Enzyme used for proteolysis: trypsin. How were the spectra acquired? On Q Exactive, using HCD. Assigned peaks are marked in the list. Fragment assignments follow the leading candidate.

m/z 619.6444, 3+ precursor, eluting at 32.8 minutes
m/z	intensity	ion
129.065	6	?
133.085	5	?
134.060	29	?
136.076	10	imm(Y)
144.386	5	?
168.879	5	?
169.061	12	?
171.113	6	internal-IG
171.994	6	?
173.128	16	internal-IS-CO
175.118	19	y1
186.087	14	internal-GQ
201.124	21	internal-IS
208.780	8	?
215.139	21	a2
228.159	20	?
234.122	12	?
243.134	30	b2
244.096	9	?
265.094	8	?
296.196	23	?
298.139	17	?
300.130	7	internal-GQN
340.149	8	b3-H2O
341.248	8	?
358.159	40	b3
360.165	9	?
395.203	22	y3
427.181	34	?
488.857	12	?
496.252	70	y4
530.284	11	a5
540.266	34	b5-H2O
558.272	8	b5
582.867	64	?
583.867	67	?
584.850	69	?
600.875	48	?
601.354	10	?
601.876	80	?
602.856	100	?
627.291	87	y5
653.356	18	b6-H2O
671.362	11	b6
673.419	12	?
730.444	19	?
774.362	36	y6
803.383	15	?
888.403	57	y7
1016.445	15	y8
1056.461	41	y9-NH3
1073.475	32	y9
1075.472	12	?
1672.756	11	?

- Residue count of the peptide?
  Its length is 16 residues.

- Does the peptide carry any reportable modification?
  No, none to report.

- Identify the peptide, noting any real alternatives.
  IEDISIIGQNFMTGYR
ID confidence: secure, 99%

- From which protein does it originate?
  Aspartyl protease family protein 1 (APF1, Q8VYV9, Arabidopsis thaliana), residues 417 to 432 (other genes whose proteins hold it: 3).

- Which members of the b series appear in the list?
  b2, b3, b5 and b6.